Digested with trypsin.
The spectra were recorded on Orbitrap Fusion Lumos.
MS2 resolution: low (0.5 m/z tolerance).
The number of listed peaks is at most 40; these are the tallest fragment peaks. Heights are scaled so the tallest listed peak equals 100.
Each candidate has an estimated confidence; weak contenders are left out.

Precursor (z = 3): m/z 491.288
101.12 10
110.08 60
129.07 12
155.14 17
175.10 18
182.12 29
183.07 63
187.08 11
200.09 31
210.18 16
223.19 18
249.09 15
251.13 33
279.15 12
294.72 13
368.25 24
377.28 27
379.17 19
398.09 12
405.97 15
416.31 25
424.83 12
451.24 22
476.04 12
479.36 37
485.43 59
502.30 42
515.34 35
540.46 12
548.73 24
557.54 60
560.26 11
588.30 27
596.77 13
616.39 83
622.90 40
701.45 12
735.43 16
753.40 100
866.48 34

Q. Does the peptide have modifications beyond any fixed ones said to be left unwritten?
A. No.

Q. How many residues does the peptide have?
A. Residue count: 12.

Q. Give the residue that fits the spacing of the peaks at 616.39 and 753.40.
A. The peaks are 137.01 apart, matching histidine (H) with residue mass 137.06.

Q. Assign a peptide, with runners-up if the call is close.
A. QVLQHLHTVQLR
Certainty: 0.99

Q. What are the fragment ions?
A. a1 (101.12), imm. H (110.08), y1 (175.10), a2 (200.09), b2-18 (210.18), y6-18^2 (368.25), y6^2 (377.28), y3 (416.31), y7-18^2 (424.83), b4-18 (451.24), b8^2 (479.36), precursor-18^3 (485.43), y8^2 (502.30), y4 (515.34), b5-18 (588.30), y5 (616.39), y10^2 (622.90), b6-18 (701.45), y6-18 (735.43), y6 (753.40), y7 (866.48)

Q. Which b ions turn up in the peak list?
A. b8.

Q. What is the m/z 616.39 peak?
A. m/z 616.39 is y5: the last 5 residues (TVQLR), charge 1+.

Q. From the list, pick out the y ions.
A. y1, y3, y4, y5, y6, y7, y8 and y10.